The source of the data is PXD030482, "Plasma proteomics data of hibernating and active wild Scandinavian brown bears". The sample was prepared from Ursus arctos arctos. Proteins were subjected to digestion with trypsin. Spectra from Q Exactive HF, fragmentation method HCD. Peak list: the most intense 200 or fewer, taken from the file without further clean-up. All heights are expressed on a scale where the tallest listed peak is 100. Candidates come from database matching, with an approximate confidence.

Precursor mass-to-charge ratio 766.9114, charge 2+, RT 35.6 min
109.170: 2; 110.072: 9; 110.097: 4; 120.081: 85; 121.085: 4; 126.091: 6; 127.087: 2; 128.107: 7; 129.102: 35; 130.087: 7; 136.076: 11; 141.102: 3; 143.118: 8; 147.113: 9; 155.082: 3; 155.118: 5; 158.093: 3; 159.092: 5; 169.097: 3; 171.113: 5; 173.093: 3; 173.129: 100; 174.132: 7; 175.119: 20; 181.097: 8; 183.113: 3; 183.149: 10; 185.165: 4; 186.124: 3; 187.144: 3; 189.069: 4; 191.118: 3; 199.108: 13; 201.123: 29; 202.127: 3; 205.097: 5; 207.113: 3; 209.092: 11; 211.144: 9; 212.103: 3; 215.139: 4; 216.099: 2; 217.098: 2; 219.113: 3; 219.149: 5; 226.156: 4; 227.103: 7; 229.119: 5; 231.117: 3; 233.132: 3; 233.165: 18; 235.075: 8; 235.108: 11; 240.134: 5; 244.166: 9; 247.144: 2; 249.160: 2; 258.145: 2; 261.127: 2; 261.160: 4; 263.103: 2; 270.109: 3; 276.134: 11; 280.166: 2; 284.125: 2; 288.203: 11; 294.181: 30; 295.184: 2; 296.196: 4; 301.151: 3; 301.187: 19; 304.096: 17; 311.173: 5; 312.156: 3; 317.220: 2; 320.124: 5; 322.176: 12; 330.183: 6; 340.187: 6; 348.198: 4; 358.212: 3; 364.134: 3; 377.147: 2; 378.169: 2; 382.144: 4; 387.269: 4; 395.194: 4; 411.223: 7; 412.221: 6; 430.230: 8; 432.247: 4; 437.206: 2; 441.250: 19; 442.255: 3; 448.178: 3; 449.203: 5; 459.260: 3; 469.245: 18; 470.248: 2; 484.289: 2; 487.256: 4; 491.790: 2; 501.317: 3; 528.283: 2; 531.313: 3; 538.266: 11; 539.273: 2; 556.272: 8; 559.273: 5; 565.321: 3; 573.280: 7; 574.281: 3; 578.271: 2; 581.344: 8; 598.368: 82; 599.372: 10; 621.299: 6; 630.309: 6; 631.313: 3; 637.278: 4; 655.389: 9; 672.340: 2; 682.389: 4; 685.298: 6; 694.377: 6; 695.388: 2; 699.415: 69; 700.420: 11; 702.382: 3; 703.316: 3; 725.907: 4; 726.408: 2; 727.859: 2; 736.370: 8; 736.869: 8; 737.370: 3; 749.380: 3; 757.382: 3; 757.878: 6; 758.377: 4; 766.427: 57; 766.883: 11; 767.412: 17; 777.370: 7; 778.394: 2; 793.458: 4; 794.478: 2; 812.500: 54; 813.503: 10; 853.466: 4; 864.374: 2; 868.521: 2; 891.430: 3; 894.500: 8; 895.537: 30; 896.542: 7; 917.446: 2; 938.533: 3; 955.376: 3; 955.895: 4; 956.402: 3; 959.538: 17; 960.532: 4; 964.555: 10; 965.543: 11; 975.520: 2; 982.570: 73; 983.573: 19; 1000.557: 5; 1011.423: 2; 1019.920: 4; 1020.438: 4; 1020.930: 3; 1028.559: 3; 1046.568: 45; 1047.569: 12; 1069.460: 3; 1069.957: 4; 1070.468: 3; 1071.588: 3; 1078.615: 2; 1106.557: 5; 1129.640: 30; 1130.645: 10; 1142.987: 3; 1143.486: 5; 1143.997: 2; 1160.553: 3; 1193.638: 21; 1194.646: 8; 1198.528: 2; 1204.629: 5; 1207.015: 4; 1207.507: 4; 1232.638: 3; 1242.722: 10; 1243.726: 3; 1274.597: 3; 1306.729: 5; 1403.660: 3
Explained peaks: 175.119: y1 +R, 288.203: y2 +L, 387.269: y3 +V, 501.317: y4 +N, 598.368: y5 +P, 699.415: y6 +T, 812.500: y7 +I, 959.538: y8 +M[Oxidation], 1046.568: y9 +S, 1193.638: y10 +F, 1306.729: y11 +L, 227.103: b2 +EP, 340.187: b3 +L, 487.256: b4 +F, 158.093: y1-NH3, 484.289: y4-NH3, 581.344: y5-NH3, 682.389: y6-NH3, 895.537: y8-CH4SO, 982.570: y9-CH4SO, 1028.559: y9-H2O, 1129.640: y10-CH4SO, 1242.722: y11-CH4SO, 209.092: b2-H2O, 322.176: b3-H2O, 469.245: b4-H2O, 556.272: b5-H2O, 703.316: b6-H2O, 917.446: b8-H2O, 199.108: a2, 459.260: a4, 311.173: int PNV, 358.212: int PLF, 364.134: int FSM[Oxidation]-H2O, 382.144: int FSM[Oxidation], 412.221: int TPNV, 120.081: imm. F, 121.085: imm. F M+1, 470.248: b4-H2O M+1, 599.372: y5 M+1, 700.420: y6 M+1, 813.503: y7 M+1, 896.542: y8-CH4SO M+1, 983.573: y9-CH4SO M+1, 1047.569: y9 M+1, 1130.645: y10-CH4SO M+1, 1194.646: y10 M+1, 1243.726: y11-CH4SO M+1
Candidate: EPLFSM[Oxidation]ITPNVLR (secure, 99%)
Molecular formula: C69H113N17O20S; Mass error: +0.9 ppm; Matched intensity: 45%; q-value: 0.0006; Neutral mass: 1531.808 Da; Specificity: one end was not made by the enzyme; Order not fixed by the main ion series: E1-P2